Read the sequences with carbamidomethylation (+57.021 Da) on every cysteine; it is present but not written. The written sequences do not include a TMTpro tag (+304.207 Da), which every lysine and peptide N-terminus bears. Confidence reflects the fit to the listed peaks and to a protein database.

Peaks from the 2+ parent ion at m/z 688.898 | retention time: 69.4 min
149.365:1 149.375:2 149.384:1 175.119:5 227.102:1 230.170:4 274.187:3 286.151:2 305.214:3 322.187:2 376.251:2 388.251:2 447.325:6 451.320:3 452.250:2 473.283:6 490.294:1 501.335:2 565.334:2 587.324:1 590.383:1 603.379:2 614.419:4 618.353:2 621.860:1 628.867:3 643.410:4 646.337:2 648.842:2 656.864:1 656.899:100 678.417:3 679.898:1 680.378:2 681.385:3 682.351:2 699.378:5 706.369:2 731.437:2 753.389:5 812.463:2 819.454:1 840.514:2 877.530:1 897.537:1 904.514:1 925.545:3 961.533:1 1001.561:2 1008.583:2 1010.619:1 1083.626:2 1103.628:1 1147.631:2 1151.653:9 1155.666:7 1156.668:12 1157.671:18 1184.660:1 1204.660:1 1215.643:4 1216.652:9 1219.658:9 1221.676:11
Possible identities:
1) M(ox)ILPEGIQR | strong
Mods: oxidation on M1
Share of listed intensity explained: 50%
Backbone bonds with an ion: 6 of 8
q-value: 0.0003
Protein: Activating signal cointegrator 1 complex subunit 3 (ASCC3, Q8N3C0)
Location: 424-432
Protein's organism: Homo sapiens
Neutral mass: 1375.781 Da
Peak labels:
175.119 y_1
473.283 y_4
699.378 y_6
812.463 y_7
925.545 y_8
452.250 b_1
565.334 b_2
678.417 b_3
904.514 b_5
961.533 b_6
286.151 y_2-NH3
682.351 y_6-NH3
501.335 b_2-CH4SO
614.419 b_3-CH4SO
840.514 b_5-CH4SO
897.537 b_6-CH4SO
1010.619 b_7-CH4SO
1184.660 b_8-H2O
656.899 prec-CH4SO(2+)
679.898 prec-H2O(2+)
680.378 prec-NH3(2+)
305.214 cleaved tag

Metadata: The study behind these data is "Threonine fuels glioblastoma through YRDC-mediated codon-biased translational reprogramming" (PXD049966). The material is from Homo sapiens. Cell pellets lysed in NP-40 buffer with protease and phosphatase inhibitors; 50 µg protein trypsin-digested, TMTpro labelled, fractionated, and analysed on an Orbitrap Fusion Lumos with MS2 acquisition. Experimental condition: strain: GSC456; material: glioblastoma stem cells; health: glioblastoma; fraction: 04. Digestion: trypsin. The instrument in this experiment was Orbitrap Fusion Lumos; ions were fragmented by HCD.